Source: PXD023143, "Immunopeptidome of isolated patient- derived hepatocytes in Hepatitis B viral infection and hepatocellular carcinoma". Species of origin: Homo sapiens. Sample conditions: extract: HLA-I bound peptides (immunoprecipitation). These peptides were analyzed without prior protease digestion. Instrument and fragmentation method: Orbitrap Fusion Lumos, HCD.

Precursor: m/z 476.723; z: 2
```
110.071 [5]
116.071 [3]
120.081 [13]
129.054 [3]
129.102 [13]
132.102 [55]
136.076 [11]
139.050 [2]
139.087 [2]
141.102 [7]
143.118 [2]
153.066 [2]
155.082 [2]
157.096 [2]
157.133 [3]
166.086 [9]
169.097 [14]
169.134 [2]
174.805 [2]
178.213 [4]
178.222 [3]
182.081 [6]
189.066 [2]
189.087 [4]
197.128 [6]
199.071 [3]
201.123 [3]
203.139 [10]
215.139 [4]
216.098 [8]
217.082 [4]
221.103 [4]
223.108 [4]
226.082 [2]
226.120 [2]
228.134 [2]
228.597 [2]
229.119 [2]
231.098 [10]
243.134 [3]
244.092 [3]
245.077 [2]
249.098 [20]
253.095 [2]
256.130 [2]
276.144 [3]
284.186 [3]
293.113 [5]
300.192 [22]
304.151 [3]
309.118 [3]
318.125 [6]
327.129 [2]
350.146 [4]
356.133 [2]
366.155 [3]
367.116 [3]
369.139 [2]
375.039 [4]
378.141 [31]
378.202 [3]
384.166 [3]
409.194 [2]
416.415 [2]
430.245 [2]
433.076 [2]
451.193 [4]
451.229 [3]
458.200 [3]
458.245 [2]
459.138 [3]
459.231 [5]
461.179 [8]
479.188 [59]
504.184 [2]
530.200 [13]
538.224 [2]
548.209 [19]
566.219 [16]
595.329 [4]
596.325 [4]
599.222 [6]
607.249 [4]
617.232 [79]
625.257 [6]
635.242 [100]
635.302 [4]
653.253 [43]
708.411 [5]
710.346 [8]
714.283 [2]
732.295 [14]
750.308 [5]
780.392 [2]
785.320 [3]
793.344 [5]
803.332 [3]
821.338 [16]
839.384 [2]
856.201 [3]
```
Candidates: {"[Gln->pyro-Glu]-QHETSSPAL": 0.99}
Modified residues: cyclisation to pyroglutamate on the N-terminus
Elemental formula: C40H61N11O16
Matched intensity: 59%
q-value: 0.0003
Source protein: Endoplasmic reticulum aminopeptidase 2 (ERAP2, Q6P179)
Location: 688-696
Protein's organism: Homo sapiens
Observed mass: 951.431 Da
Order not shown by the fragments: Q1-H2
Peaks accounted for: 132.102 y1 +L; 203.139 y2 +A; 300.192 y3 +P; 249.098 b2 +[Gln->pyro-Glu]-QH; 378.141 b3 +E; 479.188 b4 +T; 566.219 b5 +S; 653.253 b6 +S; 327.129 b6^2; 750.308 b7 +P; 821.338 b8 +A; 461.179 b4-H2O; 548.209 b5-H2O; 635.242 b6-H2O; 318.125 b6-H2O^2; 732.295 b7-H2O; 803.332 b8-H2O; 221.103 a2; 350.146 a3; 451.193 a4; 538.224 a5; 625.257 a6; 793.344 a8; 141.102 PA-CO internal; 169.097 PA internal; 189.087 TS internal; 231.098 ET internal; 256.130 SPA internal; 110.071 Imm-H